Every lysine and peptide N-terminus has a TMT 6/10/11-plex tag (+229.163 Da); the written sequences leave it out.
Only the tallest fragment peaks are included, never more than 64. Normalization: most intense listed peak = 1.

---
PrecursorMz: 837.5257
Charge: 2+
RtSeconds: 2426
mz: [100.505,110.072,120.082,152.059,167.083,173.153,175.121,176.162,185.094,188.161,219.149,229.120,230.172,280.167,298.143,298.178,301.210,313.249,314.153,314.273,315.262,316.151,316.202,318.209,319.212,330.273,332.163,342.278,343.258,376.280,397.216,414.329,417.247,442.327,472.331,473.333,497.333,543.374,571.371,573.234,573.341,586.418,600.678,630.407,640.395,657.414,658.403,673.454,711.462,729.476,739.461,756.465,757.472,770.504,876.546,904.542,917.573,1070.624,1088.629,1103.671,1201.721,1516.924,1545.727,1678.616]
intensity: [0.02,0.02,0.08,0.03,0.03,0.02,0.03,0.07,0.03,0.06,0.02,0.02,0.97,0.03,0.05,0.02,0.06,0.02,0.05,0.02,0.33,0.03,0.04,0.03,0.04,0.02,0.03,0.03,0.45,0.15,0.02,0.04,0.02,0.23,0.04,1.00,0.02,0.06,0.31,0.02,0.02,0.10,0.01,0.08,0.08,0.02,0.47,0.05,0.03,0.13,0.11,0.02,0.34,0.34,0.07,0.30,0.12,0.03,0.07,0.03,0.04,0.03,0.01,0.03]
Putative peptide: IVESVFPSLPK - 0.99
Molecular formula: C74[13C]8H134N14[15N]2O20
Calculated monoisotopic mass: 1673.0169 Da
Mass error: +11.9 ppm
Bond coverage: 10 of 10
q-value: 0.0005
Residues the ladder does not order: none
Peaks accounted for: y2+ (473.333) | whole tag (230.172) | b4+ (658.403) | b1+ (343.258) | b5+ (757.472) | y5+ (770.504) | a1+ (315.262) | b3+ (571.371) | b6+ (904.542) | b2+ (442.327) | y1+ (376.280) | a5+ (729.476) | y6+ (917.573) | b5-H2O+ (739.461) | y3+ (586.418) | imm(F) (120.082) | b4-H2O+ (640.395) | a4+ (630.407) | a6+ (876.546) | b8+ (1088.629) | a3+ (543.374) | y4+ (673.454) | internal FPS-H2O (314.153) | internal VES-H2O (298.143) | b9+ (1201.721) | a2+ (414.329) | internal PSL-H2O (280.167) | internal PS-H2O (167.083) | internal VES (316.151) | internal FPS (332.163) | b8-H2O+ (1070.624) | y8+ (1103.671) | internal PS (185.094) | internal VE (229.120) | internal PSL (298.178)

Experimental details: The protease here was trypsin. Fragment ions were generated by HCD.